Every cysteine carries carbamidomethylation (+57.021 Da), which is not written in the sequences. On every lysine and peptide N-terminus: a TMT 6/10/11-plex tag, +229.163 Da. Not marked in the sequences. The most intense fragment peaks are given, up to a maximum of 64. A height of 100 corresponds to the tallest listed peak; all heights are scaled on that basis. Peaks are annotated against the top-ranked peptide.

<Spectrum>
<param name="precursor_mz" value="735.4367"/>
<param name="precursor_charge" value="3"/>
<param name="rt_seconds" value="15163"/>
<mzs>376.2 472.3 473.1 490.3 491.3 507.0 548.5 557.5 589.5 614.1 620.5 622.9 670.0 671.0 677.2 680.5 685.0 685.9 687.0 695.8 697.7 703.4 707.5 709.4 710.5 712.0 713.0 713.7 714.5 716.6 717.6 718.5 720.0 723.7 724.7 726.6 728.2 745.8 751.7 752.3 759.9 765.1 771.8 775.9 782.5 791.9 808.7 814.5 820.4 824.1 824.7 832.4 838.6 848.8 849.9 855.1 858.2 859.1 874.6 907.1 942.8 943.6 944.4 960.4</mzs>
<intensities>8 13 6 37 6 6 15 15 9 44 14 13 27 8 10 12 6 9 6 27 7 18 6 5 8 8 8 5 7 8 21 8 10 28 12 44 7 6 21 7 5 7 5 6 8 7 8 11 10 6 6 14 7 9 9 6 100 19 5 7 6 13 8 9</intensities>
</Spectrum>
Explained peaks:
y1: 376.2
y2: 490.3
y2+i: 491.3
b8-H2O^2: 557.5
y3: 589.5
b9-H2O^2: 614.1
y4: 703.4
b11^2: 751.7
y5: 832.4
b13^2: 858.2
b6: 943.6
b6+i: 944.4
y6: 960.4
Interpretation: ILNFLLSTLQENVNK, probability 99%
Modifications: only the fixed ones | Molecular formula: C95[13C]8H172N22[15N]2O28 | Calculated mass: 2203.2982 Da | Error: -4.5 ppm | Matched intensity: 36% | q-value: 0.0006 | Precursor neutral mass: 2203.288 Da

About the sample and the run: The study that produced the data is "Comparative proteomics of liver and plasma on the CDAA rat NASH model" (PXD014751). The sample originates from Rattus norvegicus. Experimental condition: strain: Han Wistar (RjHan:WI); time: 12 weeks on diet; diet: CDAA and CSAA animals mixed in one TMT plex. The proteins had been digested by trypsin. Mass spectrometer Orbitrap Fusion Lumos, fragmentation CID. Fragment masses are of low resolution, good to about 0.5 m/z.